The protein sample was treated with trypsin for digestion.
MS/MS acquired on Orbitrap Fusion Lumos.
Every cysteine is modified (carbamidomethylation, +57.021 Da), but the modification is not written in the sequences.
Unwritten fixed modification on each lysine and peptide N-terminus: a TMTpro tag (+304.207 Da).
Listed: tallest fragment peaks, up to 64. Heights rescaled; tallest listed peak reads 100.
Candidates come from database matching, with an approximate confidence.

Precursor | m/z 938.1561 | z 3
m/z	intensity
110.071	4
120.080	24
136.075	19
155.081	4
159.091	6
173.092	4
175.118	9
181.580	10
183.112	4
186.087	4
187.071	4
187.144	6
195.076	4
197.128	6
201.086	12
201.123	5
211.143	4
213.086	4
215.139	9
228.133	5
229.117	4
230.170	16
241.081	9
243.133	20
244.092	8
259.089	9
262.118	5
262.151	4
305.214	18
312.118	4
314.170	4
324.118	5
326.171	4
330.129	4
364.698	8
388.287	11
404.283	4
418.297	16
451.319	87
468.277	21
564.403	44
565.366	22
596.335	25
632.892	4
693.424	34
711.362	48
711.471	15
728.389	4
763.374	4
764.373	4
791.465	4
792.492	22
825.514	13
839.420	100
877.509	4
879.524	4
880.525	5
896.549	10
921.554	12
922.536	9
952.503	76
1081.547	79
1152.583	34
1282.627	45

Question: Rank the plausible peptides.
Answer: YQDQLEAEIEETYANFIK, 0.99

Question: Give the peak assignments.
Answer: 839.420 -> b4 | 451.319 -> y1 | 1081.547 -> b6 | 952.503 -> b5 | 711.362 -> b3 | 564.403 -> y2 | 1152.583 -> b7 | 596.335 -> b2 | 120.080 -> imm F | 468.277 -> b1 | 243.133 -> internal LE | 136.075 -> imm Y | 305.214 -> whole tag | 711.471 -> y3 | 825.514 -> y4 | 201.086 -> internal EA | 896.549 -> y5 | 215.139 -> internal LE-CO | 244.092 -> internal QD | 880.525 -> y5-NH3 iso1 | 262.118 -> internal NF | 330.129 -> internal EAE | 879.524 -> y5-NH3 | 314.170 -> internal LEA | 173.092 -> internal EA-CO | 312.118 -> internal EAE-H2O | 186.087 -> internal AN

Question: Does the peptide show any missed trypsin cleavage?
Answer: Missed sites: 0.

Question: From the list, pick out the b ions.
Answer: b1, b2, b3, b4, b5, b6 and b7.

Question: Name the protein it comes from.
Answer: Atlastin-2 (Atl2, Q6PA06), residues 444 to 461.

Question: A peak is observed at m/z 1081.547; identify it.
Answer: m/z 1081.547 is b6: the first 6 residues (YQDQLE), charge 1+.